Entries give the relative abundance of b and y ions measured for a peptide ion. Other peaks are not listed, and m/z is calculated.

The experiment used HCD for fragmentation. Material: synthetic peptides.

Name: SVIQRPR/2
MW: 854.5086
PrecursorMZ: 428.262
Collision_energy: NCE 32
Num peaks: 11
175.119 43 y1
187.108 100 b2
272.172 64 y2
278.669 12 y4++
300.192 16 b3
335.211 80 y5++
384.746 30 y6++
556.331 45 y4
584.352 29 b5
669.415 68 y5
681.404 12 b6

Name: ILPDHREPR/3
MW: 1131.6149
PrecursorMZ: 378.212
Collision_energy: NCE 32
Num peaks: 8
175.119 10 y1
227.175 6 b2
272.172 66 y2
347.691 100 y5++
401.214 3 y3
405.204 7 y6++
453.731 42 y7++
510.273 5 y8++

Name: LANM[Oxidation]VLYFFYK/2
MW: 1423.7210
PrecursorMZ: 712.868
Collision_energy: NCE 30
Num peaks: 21
147.113 18 y1
185.128 25 b2
299.171 28 b3
310.176 37 y2
446.207 20 b4
457.245 31 y3
545.275 10 b5
563.786 8 y8++
604.313 40 y4
620.807 14 y9++
656.326 2 y10++
658.359 4 b6
767.376 63 y5
821.423 2 b7
880.460 100 y6
968.491 2 b8
979.529 68 y7
1115.559 2 b9
1126.564 17 y8
1240.607 18 y9
1311.644 8 y10

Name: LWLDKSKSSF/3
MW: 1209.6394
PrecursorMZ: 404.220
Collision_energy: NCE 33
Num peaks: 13
166.086 100 y1
253.118 33 y2
300.171 37 b2
342.190 13 y6++
399.703 19 y7++
456.245 32 y8++
468.245 37 y4
528.282 7 b4
549.285 16 y9++
555.277 65 y5
683.372 52 y6
798.399 82 y7
911.483 31 y8

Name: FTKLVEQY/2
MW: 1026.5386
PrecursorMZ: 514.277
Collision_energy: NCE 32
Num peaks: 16
182.081 100 y1
249.123 16 b2
295.189 2 b5++
310.140 11 y2
359.710 8 b6++
377.218 15 b3
423.740 2 b7++
439.182 3 y3
490.302 40 b4
538.251 1 y4
589.371 34 b5
651.335 3 y5
718.413 29 b6
779.430 22 y6
846.472 13 b7
880.477 12 y7

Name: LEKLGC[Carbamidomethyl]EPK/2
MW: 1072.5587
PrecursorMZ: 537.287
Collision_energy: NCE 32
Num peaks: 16
147.113 8 y1
243.134 29 b2
244.166 68 y2
371.229 10 b3
373.208 3 y3
416.223 81 y7++
480.745 22 y8++
484.313 22 b4
533.239 7 y4
541.334 1 b5
590.260 83 y5
701.365 2 b6
703.344 100 y6
830.408 15 b7
831.439 77 y7
960.482 18 y8

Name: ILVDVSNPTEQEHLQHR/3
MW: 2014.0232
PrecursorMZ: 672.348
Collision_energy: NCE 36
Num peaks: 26
175.119 40 y1
227.175 89 b2
312.178 29 y2
326.244 2 b3
345.693 3 y5++
440.236 34 y3
441.271 6 b4
474.244 2 y7++
538.765 6 y8++
553.320 34 y4
589.289 16 y9++
637.815 100 y10++
690.379 49 y5
694.837 15 y11++
738.353 19 y12++
787.887 8 y13++
819.422 28 y6
845.401 9 y14++
894.935 7 y15++
947.481 34 y7
951.477 2 y16++
1076.523 27 y8
1177.571 19 y9
1274.624 71 y10
1388.667 8 y11
1475.699 7 y12

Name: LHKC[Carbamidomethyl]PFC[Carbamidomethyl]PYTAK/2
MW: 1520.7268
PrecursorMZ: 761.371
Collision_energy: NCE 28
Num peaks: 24
147.113 5 y1
218.150 8 y2
251.150 100 b2
319.198 9 y3
379.245 21 b3
482.261 1 y4
539.276 34 b4
572.252 3 y9++
579.314 20 y5
602.276 2 b9++
636.299 42 y10++
652.799 5 b10++
688.318 9 b11++
704.829 55 y11++
739.344 11 y6
783.397 2 b6
886.413 3 y7
943.428 9 b7
983.466 67 y8
1143.496 68 y9
1203.544 3 b9
1271.591 68 y10
1304.591 2 b10
1375.629 3 b11

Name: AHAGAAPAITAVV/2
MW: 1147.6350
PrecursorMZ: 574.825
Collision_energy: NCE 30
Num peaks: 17
118.086 12 y1
209.103 16 b2
217.155 52 y2
280.140 4 b3
288.648 16 b7++
324.167 20 b8++
380.709 44 b9++
408.199 8 b5
431.233 100 b10++
466.751 20 b11++
479.236 64 b6
516.285 4 b12++
647.326 92 b8
760.410 52 b9
861.458 16 b10
932.495 72 b11
1031.563 8 b12

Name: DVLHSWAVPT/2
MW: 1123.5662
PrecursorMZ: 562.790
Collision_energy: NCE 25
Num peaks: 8
120.066 1 y1
217.118 100 y2
316.187 2 y3
465.246 4 b4
552.278 4 b5
738.357 4 b6
809.394 26 b7
908.462 72 b8

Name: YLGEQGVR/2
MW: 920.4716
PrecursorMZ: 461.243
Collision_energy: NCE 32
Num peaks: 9
175.119 7 y1
277.155 8 b2
331.209 4 y3
334.176 2 b3
379.711 2 y7++
459.267 11 y4
588.310 4 y5
645.331 100 y6
758.416 19 y7